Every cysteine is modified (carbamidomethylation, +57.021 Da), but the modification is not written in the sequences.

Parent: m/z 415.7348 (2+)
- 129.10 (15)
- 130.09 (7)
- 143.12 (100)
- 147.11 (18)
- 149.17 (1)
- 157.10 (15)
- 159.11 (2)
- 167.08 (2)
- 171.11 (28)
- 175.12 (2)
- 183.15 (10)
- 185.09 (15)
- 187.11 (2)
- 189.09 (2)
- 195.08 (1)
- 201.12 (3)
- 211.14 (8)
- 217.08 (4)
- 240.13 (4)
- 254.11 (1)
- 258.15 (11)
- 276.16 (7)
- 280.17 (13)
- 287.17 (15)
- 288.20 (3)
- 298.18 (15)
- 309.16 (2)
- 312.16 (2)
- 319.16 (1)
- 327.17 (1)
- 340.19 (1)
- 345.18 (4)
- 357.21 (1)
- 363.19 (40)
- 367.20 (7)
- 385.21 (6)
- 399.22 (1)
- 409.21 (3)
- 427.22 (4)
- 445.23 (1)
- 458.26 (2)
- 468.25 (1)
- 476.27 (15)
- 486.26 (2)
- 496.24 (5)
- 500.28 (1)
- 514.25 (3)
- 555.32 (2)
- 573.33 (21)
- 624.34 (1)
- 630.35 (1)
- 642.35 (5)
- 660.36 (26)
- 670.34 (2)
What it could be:
1. AVSPLSEK (0.99)
Formula: C36H63N9O13
Error: +0.6 ppm
Explained intensity: 90%
Bonds covered: 6 of 7
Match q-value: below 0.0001
Taxon: Fusobacterium nucleatum
Neutral mass: 829.455 Da
Residues the ladder does not order: A1-V2
Annotation:
147.11 y(1)
276.16 y(2)
363.19 y(3)
476.27 y(4)
573.33 y(5)
287.17 y(5)++
660.36 y(6)
171.11 b(2)
258.15 b(3)
555.32 b(6)
129.10 y(1)-H2O
130.09 y(1)-NH3
345.18 y(3)-H2O
458.26 y(4)-H2O
642.35 y(6)-H2O
240.13 b(3)-H2O
143.12 a(2)
157.10 SP-CO internal
159.11 VS-CO internal
167.08 SP-H2O internal
183.15 PL-CO internal
185.09 SP internal
187.11 VS internal
189.09 SE-CO internal
201.12 LS internal
211.14 PL internal
217.08 SE internal
280.17 SPL-H2O internal
298.18 SPL internal
385.21 SPLS internal
427.22 PLSE internal

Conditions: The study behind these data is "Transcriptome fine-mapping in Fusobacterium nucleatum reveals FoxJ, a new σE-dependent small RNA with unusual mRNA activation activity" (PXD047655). Sample: Fusobacterium nucleatum subsp. nucleatum ATCC 23726. Cleaved with trypsin. Fragmentation by HCD; spectra measured on Orbitrap Fusion.